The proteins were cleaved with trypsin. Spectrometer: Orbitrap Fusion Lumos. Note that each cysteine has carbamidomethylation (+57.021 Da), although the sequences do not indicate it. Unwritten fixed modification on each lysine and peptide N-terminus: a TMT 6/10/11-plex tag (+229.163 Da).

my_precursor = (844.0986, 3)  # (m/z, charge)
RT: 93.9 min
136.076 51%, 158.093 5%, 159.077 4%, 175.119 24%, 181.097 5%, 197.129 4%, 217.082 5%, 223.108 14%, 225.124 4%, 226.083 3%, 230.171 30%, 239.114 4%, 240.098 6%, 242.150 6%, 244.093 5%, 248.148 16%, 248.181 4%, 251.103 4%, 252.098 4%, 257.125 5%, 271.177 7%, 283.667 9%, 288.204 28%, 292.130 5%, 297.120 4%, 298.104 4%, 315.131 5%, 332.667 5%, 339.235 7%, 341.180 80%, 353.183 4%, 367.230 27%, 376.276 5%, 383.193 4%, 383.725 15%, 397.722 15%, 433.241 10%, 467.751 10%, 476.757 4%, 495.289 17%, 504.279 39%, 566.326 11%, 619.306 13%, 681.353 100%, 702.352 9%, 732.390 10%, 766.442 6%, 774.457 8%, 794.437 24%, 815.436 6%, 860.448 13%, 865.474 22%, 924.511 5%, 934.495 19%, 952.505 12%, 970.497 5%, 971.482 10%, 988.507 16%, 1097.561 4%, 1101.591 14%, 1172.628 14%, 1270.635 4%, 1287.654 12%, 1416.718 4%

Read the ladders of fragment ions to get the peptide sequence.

For precursor m/z 844.0986 and charge 3+: neutral mass 2529.274 Da.

y series read C-terminus first; origin at water plus a proton (19.018):
y1 175.119: +156.101 = R
y2 288.204: +113.085 = L/I
y4 504.279: +216.075 = possibly D + T, or E + S
y5 619.306: +115.027 = D
y6 732.390: +113.084 = L/I
y7 860.448: +128.058 = Q
y8 988.507: +128.059 = Q
y9 1101.591: +113.084 = L/I
y10 1172.628: +71.037 = A
y11 1287.654: +115.026 = D
MH+ exceeds the last y ion by 1242.63, corresponding to a gap of unknown composition

From a start of one proton (1.007), the b ions read from the N-terminal end:
b1 367.230: +366.223 = H with the terminal +229.16
b2 495.289: +128.059 = Q
b3 566.326: +71.037 = A
b4 681.353: +115.027 = D
b5 794.437: +113.084 = L/I
b6 865.474: +71.037 = A
b7 952.505: +87.031 = S

From b 952.505, y 1287.654 and the neutral mass: 291.13 = possibly Q + Y

That gives HQADLAS<291.13>DALQQLD<216.075>LR; these steps do not settle the rest. L stands for leucine or isoleucine, which have the same mass.

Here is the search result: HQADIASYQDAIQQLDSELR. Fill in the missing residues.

YQ accounts for the 291.13 gap (calc. 291.122).
SE accounts for the 216.075 gap (calc. 216.075).
The whole peptide comes to 2529.266 Da, against 2529.274 measured.

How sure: 99%
Fragment assignments: imm. Y 136.076, y1-NH3 158.093, internal AS 159.077, y1 175.119, internal SE 217.082, internal SY-CO 223.108, tag ion 230.171, internal IQ 242.150, internal QD 244.093, b2(2+) 248.148, internal SY 251.103, internal QQ 257.125, y2-NH3 271.177, b3(2+) 283.667, y2 288.204, internal YQ 292.130, internal QAD 315.131, b4-NH3(2+) 332.667, a1 339.235, b4(2+) 341.180, b1 367.230, b5(2+) 397.722, b6(2+) 433.241, b7-H2O(2+) 467.751, b7(2+) 476.757, b2 495.289, y4 504.279, b3 566.326, y5 619.306, b4 681.353, y6 732.390, a5 766.442, b5 794.437, y7 860.448, b6 865.474, a7 924.511, b7-H2O 934.495, b7 952.505, y8-H2O 970.497, y8-NH3 971.482, y8 988.507, b8-H2O 1097.561, y9 1101.591, y10 1172.628, y11-NH3 1270.635, y11 1287.654